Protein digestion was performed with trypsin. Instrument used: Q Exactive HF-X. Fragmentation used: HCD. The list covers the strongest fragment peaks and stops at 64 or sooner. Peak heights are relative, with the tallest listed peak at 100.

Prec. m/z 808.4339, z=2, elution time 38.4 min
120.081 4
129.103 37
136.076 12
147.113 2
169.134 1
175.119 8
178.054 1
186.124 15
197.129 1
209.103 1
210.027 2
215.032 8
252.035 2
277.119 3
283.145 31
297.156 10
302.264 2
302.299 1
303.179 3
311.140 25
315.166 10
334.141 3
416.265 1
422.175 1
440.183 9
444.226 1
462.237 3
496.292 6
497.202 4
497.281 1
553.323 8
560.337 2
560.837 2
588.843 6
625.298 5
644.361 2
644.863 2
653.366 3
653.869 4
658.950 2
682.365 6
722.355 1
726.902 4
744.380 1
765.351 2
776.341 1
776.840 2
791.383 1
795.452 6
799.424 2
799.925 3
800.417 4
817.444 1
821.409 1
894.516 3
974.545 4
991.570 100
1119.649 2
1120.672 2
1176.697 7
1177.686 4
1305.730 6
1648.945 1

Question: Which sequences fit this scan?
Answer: YFEGKPVIEHIQR
Estimated probability: 0.99

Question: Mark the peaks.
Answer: 120.08 = imm. F, 136.08 = imm. Y, 169.13 = int. PV-CO, 175.12 = y1, 186.12 = int. GK, 197.13 = int. PV, 277.12 = int. FE, 283.15 = a2, 297.16 = int. EGK-H2O, 303.18 = y2, 311.14 = b2, 315.17 = int. EGK, 334.14 = int. FEG, 416.27 = y3, 422.18 = b3-H2O, 440.18 = b3, 462.24 = int. FEGK, 496.29 = y8 2+, 497.20 = b4, 553.32 = y4, 560.34 = y9 2+, 560.84 = y9 2+ isotope, 588.84 = y10 2+, 625.30 = b5, 644.36 = y11-H2O 2+, 644.86 = y11-NH3 2+, 653.37 = y11 2+, 653.87 = y11 2+ isotope, 682.37 = y5, 722.36 = b6, 726.90 = y12 2+, 795.45 = y6, 799.42 = parent-H2O 2+, 799.93 = parent-NH3 2+, 821.41 = b7, 894.52 = y7, 974.55 = y8-NH3, 991.57 = y8, 1119.65 = y9, 1176.70 = y10, 1305.73 = y11

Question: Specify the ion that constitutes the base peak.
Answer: m/z 991.570 is assigned as y8, that is, the last 8 residues (PVIEHIQR), charge 1+.